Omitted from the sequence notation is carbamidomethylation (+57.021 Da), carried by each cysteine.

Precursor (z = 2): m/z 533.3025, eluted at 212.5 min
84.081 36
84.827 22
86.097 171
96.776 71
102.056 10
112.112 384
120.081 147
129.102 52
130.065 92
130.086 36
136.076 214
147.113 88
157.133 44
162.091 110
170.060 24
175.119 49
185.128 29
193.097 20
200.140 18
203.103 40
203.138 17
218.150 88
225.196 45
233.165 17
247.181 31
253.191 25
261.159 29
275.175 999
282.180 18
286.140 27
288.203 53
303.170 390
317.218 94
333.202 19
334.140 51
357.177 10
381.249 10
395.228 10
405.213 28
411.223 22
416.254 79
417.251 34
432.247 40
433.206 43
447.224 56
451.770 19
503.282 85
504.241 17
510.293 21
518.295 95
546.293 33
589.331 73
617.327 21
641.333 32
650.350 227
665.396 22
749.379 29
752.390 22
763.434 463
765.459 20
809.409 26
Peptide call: [+26.0157]-YLLFADVAK
P(correct): 70%
Precursor neutral mass: 1064.590 Da
Peak identities:
84.081 36 immonium K-17
84.827 22 unknown
86.097 171 immonium L/I
96.776 71 unknown
102.056 10 unknown
112.112 384 unknown
120.081 147 immonium F
129.102 52 y1-18
130.065 92 unknown
130.086 36 y1-17
136.076 214 immonium Y
147.113 88 y1
157.133 44 unknown
162.091 110 a1
170.060 24 unknown
175.119 49 unknown
185.128 29 unknown
193.097 20 unknown
200.140 18 y2-18
203.103 40 unknown
203.138 17 unknown
218.150 88 y2
225.196 45 unknown
233.165 17 int LF-28
247.181 31 unknown
253.191 25 unknown
261.159 29 int LF
275.175 999 a2
282.180 18 unknown
286.140 27 int ADV
288.203 53 unknown
303.170 390 b2
317.218 94 y3
333.202 19 unknown
334.140 51 int FAD
357.177 10 int ADVA
381.249 10 unknown
395.228 10 unknown
405.213 28 unknown
411.223 22 unknown
416.254 79 b3
417.251 34 unknown
432.247 40 y4
433.206 43 int FADV
447.224 56 int LFAD
451.770 19 unknown
503.282 85 y5
504.241 17 unknown
510.293 21 unknown
518.295 95 unknown
546.293 33 unknown
589.331 73 unknown
617.327 21 unknown
641.333 32 unknown
650.350 227 y6
665.396 22 unknown
749.379 29 b6
752.390 22 unknown
763.434 463 y7
765.459 20 unknown
809.409 26 unknown

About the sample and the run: Sample details: organism: Synechococcus; treatment: cyanophage infection. Protease used: trypsin. Measured on Q Exactive (HCD).